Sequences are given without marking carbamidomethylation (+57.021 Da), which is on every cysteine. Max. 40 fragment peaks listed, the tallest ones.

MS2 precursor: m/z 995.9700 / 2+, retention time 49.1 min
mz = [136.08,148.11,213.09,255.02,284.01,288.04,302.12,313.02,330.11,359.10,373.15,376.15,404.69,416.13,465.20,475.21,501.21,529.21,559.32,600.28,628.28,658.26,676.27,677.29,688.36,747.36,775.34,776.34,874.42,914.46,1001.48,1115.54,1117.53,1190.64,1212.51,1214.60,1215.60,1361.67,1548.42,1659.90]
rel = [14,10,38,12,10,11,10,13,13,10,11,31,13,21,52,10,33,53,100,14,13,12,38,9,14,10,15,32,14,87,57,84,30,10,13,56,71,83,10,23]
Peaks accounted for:
- y5, 559.32
- y6, 688.36
- y8, 914.46
- y9, 1001.48
- y10, 1115.54
- y11, 1214.60
- y12, 1361.67
- y11 isotope, 1215.60
Putative IDs: {"[Acetyl]-CEAGGLFVNSPEEPSLSR": "90%"}
Mods: acetylation on the N-terminus; Molecular formula: C84H131N23O31S; Mass error: +7.7 ppm; Bonds covered: 7 of 17; Protein: Bifunctional epoxide hydrolase 2 (EPHX2, P34913); Residues whose order the peaks leave open: C1-L6, P11-E12, P14-R18

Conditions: Species: Homo sapiens. Fragmentation by HCD.